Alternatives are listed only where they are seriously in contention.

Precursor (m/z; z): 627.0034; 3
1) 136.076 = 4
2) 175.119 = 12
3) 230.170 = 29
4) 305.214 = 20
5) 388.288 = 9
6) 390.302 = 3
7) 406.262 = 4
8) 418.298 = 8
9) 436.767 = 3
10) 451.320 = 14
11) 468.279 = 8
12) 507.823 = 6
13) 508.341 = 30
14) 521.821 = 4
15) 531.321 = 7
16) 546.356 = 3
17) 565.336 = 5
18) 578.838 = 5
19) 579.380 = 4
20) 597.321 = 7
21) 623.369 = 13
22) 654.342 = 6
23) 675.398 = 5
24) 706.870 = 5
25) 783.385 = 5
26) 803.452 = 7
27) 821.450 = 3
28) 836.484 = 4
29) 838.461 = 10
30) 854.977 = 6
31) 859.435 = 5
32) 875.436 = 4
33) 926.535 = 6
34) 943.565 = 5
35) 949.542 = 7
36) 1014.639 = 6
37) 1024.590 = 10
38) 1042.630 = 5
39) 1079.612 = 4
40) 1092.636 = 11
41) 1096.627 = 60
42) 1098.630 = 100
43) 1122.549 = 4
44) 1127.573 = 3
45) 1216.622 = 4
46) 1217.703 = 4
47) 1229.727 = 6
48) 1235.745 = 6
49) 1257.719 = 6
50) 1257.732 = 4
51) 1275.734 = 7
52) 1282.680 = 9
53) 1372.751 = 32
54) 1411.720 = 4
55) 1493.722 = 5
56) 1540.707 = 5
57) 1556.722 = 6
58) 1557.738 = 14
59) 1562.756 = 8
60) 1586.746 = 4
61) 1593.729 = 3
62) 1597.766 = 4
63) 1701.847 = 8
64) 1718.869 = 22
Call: (+304.21)-YEGEW(+3.99)ANNK(+304.21)R - 85%; else none of these - 15%
Molecular formula: C70[13C]14H129N19[15N]4O25; Bonds covered: 5 of 9; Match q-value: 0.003; Protein match: Junctophilin-1 (Jph1, Q9ET80); Location: 304-313; Protein's organism: Mus musculus; Measured neutral mass: 1877.988 Da
Fragment annotation: y6 = 1096.627, whole tag = 305.214, y1 = 175.119, y8 = 1282.680, b1 = 468.279, b2 = 597.321, b3 = 654.342, b4 = 783.385, y9 = 1411.720, imm. Y = 136.076

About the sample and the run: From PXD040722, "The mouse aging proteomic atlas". Sampled organism(s): Mus musculus. Digested with trypsin. These spectra were measured on Orbitrap Fusion Lumos.